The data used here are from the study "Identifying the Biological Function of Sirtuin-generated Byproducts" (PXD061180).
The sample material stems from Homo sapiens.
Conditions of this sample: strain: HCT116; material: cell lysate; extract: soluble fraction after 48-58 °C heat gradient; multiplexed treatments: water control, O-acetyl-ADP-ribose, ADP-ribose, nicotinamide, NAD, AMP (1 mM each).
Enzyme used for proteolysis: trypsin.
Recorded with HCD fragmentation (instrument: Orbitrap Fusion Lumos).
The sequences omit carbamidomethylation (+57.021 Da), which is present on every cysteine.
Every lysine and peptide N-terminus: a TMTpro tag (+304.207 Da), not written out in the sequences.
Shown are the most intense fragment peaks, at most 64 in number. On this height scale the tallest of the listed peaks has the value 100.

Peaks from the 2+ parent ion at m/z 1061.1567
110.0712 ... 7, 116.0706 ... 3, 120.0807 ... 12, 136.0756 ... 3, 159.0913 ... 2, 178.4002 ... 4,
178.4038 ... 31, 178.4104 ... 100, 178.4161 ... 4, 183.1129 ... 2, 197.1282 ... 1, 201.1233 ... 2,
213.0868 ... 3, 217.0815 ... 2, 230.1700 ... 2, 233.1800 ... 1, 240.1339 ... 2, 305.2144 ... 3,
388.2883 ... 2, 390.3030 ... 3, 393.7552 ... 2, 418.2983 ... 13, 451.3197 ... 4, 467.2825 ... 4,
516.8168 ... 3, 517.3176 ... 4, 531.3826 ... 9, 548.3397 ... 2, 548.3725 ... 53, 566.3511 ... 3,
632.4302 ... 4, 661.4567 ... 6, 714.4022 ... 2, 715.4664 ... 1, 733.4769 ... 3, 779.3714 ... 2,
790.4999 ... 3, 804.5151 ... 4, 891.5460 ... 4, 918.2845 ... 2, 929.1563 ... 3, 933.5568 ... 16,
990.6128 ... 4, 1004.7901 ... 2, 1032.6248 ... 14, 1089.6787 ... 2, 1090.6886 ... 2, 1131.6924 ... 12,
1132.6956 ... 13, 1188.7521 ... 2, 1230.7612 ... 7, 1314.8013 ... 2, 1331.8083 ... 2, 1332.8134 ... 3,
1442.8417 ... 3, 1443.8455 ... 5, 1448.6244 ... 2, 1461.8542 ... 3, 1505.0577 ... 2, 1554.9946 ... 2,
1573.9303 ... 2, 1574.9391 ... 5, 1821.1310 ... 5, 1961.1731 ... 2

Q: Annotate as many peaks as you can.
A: 183.11 is int VT-H2O | 201.12 is int VT | 305.21 is cleaved tag | 390.30 is a1 | 418.30 is b1 | 451.32 is y1 | 531.38 is b2 | 548.37 is y2 | 632.43 is b3 | 661.46 is y3 | 715.47 is b4-H2O | 733.48 is b4 | 790.50 is y4 | 804.52 is b5 | 891.55 is y5 | 933.56 is b6 | 990.61 is y6 | 1032.62 is b7 | 1089.68 is y7 | 1090.69 is y7+i | 1131.69 is b8 | 1132.70 is b8+i | 1188.75 is y8 | 1230.76 is b9 | 1331.81 is b10 | 1332.81 is b10+i | 1442.84 is b11-H2O | 1443.85 is b11-H2O+i | 1573.93 is b12

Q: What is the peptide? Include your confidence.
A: LLTTAEVVVTEIPK 99%

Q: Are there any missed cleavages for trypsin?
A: No missed cleavages.

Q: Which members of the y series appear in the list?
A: y1, y2, y3, y4, y5, y6, y7 and y8.